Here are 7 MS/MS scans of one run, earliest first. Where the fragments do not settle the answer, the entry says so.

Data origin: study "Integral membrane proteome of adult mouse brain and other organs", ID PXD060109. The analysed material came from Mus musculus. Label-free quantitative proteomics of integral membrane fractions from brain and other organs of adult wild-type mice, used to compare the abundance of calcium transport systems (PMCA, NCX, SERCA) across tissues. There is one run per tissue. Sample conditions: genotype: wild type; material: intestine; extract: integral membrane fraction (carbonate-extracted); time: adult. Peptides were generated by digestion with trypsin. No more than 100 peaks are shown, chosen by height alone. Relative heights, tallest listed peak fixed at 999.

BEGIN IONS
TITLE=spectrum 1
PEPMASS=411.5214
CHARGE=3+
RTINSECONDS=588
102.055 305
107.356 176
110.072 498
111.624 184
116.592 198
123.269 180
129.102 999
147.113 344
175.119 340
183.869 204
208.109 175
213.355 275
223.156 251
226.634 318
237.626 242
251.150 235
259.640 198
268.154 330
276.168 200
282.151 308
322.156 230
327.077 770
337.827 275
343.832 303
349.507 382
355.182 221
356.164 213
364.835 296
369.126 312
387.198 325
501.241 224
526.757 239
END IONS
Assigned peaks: no ion series assigned
Sequence: unknown

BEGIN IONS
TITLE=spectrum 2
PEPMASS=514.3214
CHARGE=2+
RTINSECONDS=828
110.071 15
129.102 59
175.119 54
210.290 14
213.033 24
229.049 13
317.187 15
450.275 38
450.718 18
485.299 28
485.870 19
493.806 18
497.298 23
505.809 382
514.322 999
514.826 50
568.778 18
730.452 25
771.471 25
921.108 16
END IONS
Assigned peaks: no ion series assigned
Sequence: no peptide assigned

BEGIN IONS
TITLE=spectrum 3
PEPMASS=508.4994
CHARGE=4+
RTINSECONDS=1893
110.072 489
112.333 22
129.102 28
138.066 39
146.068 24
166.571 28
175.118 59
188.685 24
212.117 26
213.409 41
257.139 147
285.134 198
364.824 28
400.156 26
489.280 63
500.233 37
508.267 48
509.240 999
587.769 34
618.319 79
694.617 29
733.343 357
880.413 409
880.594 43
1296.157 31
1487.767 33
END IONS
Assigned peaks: no ion series assigned
Sequence: no peptide assigned

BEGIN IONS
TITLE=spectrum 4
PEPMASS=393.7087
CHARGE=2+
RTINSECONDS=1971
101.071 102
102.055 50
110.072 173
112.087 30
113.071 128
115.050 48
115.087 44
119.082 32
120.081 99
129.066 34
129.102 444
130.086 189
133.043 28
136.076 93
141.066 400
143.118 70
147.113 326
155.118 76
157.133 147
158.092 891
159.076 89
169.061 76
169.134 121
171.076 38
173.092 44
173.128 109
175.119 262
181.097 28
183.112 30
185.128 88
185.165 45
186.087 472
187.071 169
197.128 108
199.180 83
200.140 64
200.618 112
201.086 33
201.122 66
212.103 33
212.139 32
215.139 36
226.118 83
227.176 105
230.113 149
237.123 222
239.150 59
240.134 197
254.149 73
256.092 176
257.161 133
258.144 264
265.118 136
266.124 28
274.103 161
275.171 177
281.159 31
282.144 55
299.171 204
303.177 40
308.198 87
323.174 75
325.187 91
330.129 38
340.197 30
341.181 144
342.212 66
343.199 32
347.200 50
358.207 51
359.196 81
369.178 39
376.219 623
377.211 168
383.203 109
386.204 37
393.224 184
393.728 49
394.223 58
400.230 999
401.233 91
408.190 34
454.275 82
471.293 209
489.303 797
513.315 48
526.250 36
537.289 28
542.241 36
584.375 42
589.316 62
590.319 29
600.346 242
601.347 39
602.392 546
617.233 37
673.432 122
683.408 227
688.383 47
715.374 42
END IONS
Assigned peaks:
175.119,y1 +R
303.177,y3 +GA
400.230,y4 +P
200.618,y4(2+)
513.315,y5 +I
257.161,y5(2+)
600.346,y6 +S
715.374,y7 +D
187.071,b2 +AD
274.103,b3 +S
158.092,y1-17
383.203,y4-17
169.061,b2-18
256.092,b3-18
369.178,b4-18
159.076,a2
226.118,internal PGA
112.087,R-17 immonium
201.122,y4(2+) 13C
401.233,y4 13C
601.347,y6 13C
Sequence: ADSIPGAR 85%
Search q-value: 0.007
From protein: Cell adhesion molecule CEACAM20 (Ceacam20, Q9D2Z1)

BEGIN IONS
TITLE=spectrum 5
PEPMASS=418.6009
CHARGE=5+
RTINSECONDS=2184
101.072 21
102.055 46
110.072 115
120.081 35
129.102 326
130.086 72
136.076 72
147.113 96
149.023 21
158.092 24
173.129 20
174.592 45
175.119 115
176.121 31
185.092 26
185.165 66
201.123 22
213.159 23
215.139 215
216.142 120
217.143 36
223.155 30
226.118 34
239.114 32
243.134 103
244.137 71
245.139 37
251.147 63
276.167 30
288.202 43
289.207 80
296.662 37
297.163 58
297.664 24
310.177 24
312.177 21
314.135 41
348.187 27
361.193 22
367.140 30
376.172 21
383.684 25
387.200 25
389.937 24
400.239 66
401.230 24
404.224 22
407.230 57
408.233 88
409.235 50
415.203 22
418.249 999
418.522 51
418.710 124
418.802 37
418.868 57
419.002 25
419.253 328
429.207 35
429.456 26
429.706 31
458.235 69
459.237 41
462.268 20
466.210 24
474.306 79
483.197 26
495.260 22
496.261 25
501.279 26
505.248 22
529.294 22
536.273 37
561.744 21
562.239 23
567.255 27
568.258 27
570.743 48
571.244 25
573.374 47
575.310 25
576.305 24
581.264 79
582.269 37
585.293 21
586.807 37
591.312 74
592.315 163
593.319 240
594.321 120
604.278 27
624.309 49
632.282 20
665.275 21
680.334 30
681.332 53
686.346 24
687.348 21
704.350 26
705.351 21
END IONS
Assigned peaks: no ion series assigned
Sequence: unknown

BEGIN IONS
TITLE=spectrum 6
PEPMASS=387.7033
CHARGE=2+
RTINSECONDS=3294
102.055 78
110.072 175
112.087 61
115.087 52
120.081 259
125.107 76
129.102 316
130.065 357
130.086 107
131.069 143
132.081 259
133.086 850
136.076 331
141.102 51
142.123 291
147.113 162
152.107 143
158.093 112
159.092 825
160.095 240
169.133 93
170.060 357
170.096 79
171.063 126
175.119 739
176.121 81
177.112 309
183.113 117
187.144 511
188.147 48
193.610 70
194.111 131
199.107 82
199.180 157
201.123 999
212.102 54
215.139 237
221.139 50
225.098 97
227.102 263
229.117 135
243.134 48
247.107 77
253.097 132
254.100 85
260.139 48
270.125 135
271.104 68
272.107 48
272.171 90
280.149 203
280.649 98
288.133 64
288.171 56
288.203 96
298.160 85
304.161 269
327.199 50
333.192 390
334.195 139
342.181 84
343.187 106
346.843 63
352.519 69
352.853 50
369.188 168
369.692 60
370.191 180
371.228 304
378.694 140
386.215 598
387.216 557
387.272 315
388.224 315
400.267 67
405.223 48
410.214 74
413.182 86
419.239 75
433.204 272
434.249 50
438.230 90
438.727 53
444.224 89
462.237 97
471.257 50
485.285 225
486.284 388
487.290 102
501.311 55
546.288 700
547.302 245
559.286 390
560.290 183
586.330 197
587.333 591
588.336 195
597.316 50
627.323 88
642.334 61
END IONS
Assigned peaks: no ion series assigned
Sequence: none found

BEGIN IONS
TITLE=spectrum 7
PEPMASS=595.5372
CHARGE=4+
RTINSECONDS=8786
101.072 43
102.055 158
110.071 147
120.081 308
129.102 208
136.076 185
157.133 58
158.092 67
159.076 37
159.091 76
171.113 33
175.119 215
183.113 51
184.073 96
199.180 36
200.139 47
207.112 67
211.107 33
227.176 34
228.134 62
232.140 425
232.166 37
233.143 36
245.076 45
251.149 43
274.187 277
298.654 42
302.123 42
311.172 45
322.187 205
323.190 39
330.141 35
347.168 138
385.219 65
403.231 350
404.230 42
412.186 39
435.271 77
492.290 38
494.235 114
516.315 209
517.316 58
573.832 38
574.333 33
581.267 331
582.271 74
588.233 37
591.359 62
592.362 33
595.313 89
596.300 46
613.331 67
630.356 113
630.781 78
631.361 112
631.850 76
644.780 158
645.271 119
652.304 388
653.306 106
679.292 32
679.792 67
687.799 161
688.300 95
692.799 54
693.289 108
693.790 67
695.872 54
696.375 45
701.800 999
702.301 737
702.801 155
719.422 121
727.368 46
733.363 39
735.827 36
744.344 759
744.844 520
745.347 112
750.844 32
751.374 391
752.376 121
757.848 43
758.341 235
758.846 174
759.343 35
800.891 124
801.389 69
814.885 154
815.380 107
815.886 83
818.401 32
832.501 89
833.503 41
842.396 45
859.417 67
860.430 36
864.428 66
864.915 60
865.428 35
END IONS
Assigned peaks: no ion series assigned
Sequence: unassigned